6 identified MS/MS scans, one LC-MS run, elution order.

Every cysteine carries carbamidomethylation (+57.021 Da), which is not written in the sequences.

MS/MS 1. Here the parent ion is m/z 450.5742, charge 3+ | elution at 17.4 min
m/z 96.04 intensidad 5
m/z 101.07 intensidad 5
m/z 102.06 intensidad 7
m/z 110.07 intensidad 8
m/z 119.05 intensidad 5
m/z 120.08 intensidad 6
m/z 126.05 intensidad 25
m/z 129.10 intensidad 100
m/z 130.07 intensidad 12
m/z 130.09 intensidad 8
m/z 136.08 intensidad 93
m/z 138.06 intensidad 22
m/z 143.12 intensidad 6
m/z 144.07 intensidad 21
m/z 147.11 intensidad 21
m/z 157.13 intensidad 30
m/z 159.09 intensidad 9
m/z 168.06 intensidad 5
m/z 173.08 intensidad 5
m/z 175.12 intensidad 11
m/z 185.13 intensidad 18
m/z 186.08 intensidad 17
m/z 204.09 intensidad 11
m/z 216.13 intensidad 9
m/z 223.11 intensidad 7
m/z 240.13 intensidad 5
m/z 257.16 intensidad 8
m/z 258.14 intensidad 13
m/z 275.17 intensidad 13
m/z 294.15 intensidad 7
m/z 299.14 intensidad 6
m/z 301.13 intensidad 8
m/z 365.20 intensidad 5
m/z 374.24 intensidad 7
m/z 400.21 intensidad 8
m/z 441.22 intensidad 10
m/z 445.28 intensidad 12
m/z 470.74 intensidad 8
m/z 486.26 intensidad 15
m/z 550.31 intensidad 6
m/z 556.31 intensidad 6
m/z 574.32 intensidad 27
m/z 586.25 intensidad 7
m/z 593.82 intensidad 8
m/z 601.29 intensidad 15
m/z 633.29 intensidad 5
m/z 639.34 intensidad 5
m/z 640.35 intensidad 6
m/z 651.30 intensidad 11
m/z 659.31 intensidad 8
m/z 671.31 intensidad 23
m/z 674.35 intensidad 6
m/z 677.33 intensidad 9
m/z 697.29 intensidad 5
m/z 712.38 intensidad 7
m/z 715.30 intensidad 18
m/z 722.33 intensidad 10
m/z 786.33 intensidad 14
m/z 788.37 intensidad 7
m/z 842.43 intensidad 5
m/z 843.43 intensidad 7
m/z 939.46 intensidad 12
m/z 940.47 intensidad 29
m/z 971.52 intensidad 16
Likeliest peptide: YSKPNSVEAVQK (0.99)
Calculated monoisotopic mass: 1348.6987 Da | Share of listed intensity explained: 46% | Backbone bonds with an ion: 9 of 11 | From protein: Putative odorant binding protein 28 (OBP28, G8B1N3) | Observed mass: 1348.701 Da | Order not fixed by the main ion series: P4-S6
What each peak is:
101.07: imm. Q
102.06: imm. E
129.10: y1-H2O
130.09: y1-NH3
136.08: imm. Y
147.11: y1
223.11: a2
257.16: y2-H2O
258.14: y2-NH3
275.17: y2
299.14: int(PNS)
374.24: y3
445.28: y4
486.26: y9 2+
550.31: y10 2+
556.31: y5-H2O
574.32: y5
593.82: y11 2+
659.31: b6-H2O
677.33: b6
971.52: y9

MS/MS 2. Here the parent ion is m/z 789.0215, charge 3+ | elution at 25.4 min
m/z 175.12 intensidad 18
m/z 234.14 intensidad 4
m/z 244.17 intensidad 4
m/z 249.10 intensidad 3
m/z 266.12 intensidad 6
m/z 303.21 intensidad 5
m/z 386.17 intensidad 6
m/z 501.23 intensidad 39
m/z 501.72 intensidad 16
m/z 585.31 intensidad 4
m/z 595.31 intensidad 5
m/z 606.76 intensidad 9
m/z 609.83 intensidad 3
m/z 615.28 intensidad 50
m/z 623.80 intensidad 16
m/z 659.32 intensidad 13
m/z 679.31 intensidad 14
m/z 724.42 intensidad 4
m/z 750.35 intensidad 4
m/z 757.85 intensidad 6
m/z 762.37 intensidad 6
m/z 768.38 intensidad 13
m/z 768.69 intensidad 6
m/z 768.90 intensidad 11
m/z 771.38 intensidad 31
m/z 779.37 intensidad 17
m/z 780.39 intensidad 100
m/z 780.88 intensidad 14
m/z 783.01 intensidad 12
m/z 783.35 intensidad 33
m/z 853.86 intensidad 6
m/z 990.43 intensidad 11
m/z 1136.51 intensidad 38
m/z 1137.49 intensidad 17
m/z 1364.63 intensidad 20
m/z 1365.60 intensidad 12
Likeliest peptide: RNDRSEQDLDSFNEGNQGQR (0.90)
Calculated monoisotopic mass: 2364.0439 Da | Share of listed intensity explained: 44% | Backbone bonds with an ion: 5 of 19 | From protein: Cytosolic purine 5'-nucleotidase (100121482, A0A7M7M201) | Observed mass: 2364.043 Da | Order not fixed by the main ion series: R1-D3, R4-D8, L9-D10, S11-E14, G15-Q19
What each peak is:
175.12: y1
386.17: b3
501.23: b8 2+
606.76: b10-NH3 2+
615.28: b10 2+
659.32: y6
783.01: precursor-H2O 3+
783.35: precursor-NH3 3+
853.86: b14 2+
990.43: y17 2+
1136.51: y10
1364.63: y12

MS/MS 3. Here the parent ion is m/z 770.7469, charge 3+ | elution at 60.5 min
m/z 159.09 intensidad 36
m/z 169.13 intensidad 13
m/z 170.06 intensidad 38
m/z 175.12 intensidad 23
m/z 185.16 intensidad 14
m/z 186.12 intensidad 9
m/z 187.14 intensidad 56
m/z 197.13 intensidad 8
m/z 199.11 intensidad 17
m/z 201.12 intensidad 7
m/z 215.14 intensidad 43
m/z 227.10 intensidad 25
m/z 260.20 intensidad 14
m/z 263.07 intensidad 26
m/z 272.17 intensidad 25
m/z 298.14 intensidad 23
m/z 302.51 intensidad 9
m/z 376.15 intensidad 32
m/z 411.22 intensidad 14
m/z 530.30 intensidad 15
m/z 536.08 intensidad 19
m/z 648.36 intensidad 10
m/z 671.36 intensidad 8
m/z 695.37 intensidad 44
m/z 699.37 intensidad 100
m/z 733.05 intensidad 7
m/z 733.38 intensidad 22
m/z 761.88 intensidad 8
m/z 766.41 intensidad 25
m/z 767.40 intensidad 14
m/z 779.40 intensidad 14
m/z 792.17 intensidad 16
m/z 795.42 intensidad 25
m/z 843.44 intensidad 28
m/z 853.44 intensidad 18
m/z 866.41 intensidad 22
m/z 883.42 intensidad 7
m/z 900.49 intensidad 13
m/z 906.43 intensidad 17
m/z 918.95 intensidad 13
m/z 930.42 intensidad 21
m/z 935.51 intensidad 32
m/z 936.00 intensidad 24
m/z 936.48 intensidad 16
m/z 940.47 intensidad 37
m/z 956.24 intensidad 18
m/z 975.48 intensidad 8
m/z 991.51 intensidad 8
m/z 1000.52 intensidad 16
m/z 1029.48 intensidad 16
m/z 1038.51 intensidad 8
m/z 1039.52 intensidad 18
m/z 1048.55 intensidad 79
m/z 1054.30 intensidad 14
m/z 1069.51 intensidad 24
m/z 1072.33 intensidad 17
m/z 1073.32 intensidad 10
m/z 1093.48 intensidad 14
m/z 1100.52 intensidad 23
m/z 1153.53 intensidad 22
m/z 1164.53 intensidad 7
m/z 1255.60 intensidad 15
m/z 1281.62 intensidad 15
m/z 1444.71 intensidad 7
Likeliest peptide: LTPEAIKLYKDNEFTSEALK (0.99)
Calculated monoisotopic mass: 2309.2155 Da | Share of listed intensity explained: 38% | Backbone bonds with an ion: 12 of 19 | From protein: Eukaryotic translation initiation factor 3 subunit H (100120190, A0A7M7LLN4) | Observed mass: 2309.219 Da | Order not fixed by the main ion series: P3-E4, A5-I6, N12-E13, T15-A18, L19-K20
What each peak is:
187.14: a2
197.13: b2-H2O
215.14: b2
260.20: y2
298.14: int(PEA)
411.22: int(PEAI)
648.36: y6
699.37: y18 3+
733.05: y19 3+
779.40: y13 2+
795.42: y7
843.44: y14 2+
935.51: y16 2+
991.51: y17-NH3 2+
1038.51: y9
1048.55: y18 2+
1153.53: y10
1281.62: y11
1444.71: y12

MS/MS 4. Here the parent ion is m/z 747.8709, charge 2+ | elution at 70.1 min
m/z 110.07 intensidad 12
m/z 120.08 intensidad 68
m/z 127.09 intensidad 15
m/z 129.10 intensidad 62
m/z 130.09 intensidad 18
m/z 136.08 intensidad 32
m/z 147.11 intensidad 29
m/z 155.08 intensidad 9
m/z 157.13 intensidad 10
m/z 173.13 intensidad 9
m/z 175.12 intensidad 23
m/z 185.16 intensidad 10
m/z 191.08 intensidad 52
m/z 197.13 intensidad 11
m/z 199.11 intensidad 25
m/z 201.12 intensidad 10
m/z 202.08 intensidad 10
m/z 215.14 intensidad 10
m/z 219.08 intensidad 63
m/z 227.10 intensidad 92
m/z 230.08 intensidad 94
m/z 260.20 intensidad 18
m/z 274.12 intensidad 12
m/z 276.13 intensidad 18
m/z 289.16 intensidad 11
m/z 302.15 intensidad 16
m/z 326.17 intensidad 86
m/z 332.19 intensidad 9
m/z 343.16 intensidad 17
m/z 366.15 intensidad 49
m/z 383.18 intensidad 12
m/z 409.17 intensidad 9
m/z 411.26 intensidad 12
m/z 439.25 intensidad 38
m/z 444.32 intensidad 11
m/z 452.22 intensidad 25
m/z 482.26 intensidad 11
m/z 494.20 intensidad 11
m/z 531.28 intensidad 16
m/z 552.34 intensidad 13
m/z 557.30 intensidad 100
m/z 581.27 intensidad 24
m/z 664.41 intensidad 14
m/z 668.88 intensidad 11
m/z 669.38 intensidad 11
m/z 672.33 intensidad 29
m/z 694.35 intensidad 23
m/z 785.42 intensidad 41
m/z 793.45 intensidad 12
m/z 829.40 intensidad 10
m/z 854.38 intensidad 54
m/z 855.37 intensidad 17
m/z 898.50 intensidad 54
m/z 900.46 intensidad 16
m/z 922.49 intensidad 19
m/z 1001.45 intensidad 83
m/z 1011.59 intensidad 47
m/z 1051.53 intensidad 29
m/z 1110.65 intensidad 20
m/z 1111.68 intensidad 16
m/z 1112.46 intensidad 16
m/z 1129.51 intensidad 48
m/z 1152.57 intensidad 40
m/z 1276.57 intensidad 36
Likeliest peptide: DNLTEEEGYALLK (0.99)
Calculated monoisotopic mass: 1493.7250 Da | Share of listed intensity explained: 21% | Backbone bonds with an ion: 8 of 12 | From protein: Proteasome subunit beta (100116234, A0A7M7GBC3) | Observed mass: 1493.727 Da | Order not fixed by the main ion series: D1-N2, E7-Y9, A10-L11
What each peak is:
129.10: y1-H2O
130.09: y1-NH3
136.08: imm. Y
147.11: y1
202.08: a2
230.08: b2
260.20: y2
343.16: b3
444.32: y4
793.45: y7
922.49: y8
1051.53: y9
1152.57: y10
Another precursor seems to contribute: M(ox)AFQFCLEYNR [z=2] - y1 175.12, b2 219.08, y2 289.16, b3 366.15, y3 452.22, y4 581.27, y5 694.35, y6 854.38, y7 1001.45, y8 1129.51, y9 1276.57

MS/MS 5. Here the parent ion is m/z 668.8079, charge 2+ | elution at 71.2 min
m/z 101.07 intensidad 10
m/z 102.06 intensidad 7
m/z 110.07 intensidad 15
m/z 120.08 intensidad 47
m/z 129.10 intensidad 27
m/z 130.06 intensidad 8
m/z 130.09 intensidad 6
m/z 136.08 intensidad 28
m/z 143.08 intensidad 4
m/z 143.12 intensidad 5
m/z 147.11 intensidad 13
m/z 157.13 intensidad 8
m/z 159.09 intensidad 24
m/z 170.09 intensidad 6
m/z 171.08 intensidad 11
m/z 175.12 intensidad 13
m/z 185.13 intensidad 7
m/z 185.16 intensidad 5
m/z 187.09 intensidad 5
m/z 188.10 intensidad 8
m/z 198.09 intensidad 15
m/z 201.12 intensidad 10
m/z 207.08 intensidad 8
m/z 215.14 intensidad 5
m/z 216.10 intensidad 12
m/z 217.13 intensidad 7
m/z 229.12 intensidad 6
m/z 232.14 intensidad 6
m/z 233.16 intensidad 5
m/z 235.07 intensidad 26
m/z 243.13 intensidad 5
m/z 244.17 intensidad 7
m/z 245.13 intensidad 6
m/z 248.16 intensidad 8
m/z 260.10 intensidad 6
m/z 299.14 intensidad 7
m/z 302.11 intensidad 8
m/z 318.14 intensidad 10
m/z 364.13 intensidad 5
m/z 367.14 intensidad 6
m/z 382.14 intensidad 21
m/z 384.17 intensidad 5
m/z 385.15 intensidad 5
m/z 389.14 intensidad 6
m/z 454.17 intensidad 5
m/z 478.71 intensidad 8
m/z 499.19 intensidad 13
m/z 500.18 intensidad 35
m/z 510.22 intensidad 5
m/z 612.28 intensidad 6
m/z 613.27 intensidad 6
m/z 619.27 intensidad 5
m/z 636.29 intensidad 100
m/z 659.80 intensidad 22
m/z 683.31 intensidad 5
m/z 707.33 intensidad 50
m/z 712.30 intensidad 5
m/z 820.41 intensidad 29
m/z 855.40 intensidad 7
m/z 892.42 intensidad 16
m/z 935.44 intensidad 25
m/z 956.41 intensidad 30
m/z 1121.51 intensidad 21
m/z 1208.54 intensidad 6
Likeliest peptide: QSWDLAPFCGR (0.99)
Calculated monoisotopic mass: 1335.6030 Da | Share of listed intensity explained: 60% | Backbone bonds with an ion: 8 of 10 | From protein: Single domain-containing protein (100113619, A0A7M7G4M6) | Observed mass: 1335.601 Da | Order not fixed by the main ion series: P7-C9
What each peak is:
101.07: a1
120.08: imm. F
157.13: int(LA-CO)
159.09: imm. W
175.12: y1
185.13: int(LA)
188.10: a2
198.09: b2-H2O
201.12: int(DL-CO)
216.10: b2
217.13: int(PF-CO)
229.12: int(DL)
232.14: y2
245.13: int(PF)
302.11: int(WD)
384.17: b3-H2O
385.15: b3-NH3
389.14: int(SWD)
499.19: b4-H2O
500.18: b4-NH3
612.28: b5-H2O
619.27: y5-NH3
636.29: y5
659.80: precursor-H2O 2+
683.31: b6-H2O
707.33: y6
820.41: y7
935.44: y8
1121.51: y9
1208.54: y10

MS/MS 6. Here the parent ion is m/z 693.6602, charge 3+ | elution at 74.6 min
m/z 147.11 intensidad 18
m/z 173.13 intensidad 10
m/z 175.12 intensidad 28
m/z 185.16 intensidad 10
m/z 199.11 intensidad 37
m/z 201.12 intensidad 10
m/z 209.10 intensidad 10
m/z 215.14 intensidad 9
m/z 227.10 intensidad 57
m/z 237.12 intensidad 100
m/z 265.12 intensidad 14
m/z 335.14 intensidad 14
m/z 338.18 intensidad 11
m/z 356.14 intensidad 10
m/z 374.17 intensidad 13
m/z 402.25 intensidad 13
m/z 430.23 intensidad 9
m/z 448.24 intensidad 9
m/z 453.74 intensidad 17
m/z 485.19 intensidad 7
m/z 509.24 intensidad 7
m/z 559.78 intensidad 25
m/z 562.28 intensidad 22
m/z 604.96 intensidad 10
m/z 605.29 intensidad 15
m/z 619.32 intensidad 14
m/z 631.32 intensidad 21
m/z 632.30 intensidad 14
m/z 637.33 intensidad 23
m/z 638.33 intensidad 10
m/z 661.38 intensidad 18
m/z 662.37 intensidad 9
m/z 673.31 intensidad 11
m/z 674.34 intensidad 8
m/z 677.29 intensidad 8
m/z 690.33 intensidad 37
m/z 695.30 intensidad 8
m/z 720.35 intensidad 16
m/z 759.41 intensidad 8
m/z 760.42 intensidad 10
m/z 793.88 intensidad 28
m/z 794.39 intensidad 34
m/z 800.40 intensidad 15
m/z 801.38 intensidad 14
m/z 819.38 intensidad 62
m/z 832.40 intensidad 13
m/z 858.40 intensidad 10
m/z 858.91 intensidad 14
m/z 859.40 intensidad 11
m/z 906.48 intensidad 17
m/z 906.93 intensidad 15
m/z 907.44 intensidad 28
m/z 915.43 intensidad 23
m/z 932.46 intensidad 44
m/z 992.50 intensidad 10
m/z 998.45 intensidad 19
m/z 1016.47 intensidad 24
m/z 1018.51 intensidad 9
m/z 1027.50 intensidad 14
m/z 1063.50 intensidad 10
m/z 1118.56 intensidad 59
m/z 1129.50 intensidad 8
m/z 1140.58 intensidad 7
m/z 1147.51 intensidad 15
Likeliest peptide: AHLDSLYDTMLEQNLCR (0.99)
Calculated monoisotopic mass: 2077.9561 Da | Share of listed intensity explained: 33% | Backbone bonds with an ion: 12 of 16 | From protein: PCI domain-containing protein (A0A7M6UV03) | Observed mass: 2077.959 Da | Order not fixed by the main ion series: A1-H2, L3-L6
What each peak is:
175.12: y1
209.10: b2
335.14: y2
374.17: int(MLE)
448.24: y3
562.28: y4
619.32: b6-H2O
637.33: b6
673.31: y5-NH3
690.33: y5
800.40: b7
819.38: y6
915.43: b8
932.46: y7
998.45: b9-H2O
1016.47: b9
1063.50: y8
1129.50: b10-H2O
1147.51: b10
Another precursor seems to contribute: TYPEFSSFPDFKNDLNR [z=3] - b2 265.12, y3 402.25, y5 631.32, y6 759.41, y7 906.48, y9 1118.56

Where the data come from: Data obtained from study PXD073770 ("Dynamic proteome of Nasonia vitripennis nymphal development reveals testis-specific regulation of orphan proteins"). In terms of species, the sample is from Nasonia vitripennis. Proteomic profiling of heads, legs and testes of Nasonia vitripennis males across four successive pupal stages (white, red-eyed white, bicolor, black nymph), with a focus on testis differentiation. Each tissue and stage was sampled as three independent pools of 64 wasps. Digestion protease: trypsin. Instrument of acquisition: Q Exactive HF.